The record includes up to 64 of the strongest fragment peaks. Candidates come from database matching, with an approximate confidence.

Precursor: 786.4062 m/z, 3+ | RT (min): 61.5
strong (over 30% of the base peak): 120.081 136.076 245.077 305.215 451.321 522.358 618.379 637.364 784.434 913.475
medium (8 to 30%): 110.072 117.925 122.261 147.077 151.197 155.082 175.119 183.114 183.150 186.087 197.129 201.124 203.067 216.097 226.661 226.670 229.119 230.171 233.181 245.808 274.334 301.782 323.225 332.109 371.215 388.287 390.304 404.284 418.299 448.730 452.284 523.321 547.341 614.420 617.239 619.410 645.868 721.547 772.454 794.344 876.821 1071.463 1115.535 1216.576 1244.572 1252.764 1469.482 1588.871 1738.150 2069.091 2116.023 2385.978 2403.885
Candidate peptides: {"(+304.21)-FANFESDEVELSYAK(+304.21)": "very high, 99%"}
PTMs: a TMTpro tag on the N-terminus and a TMTpro tag on K15
Chemical formula: C95[13C]14H163N19[15N]4O34
Precursor mass error: -4.9 ppm
Share of listed intensity explained: 44%
Bond coverage: 10 of 14
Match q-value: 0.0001
Species: Homo sapiens
What each peak is: imm(F) (120.08); imm(Y) (136.08); whole tag (305.22); int ESD (332.11); y1+ (451.32); b1+ (452.28); y2+ (522.36); b2+ (523.32); b3+ (637.36); y4+ (772.45); b4+ (784.43); b5+ (913.48); b7+ (1115.54); a8+ (1216.58); b8+ (1244.57)

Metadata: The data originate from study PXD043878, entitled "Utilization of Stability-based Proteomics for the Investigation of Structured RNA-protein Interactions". Species of origin: Homo sapiens. Conditions of this sample: strain: LNCaP; material: nuclear lysate. Protein digestion was performed with trypsin. Instrument: Orbitrap Exploris 480; fragmentation: HCD.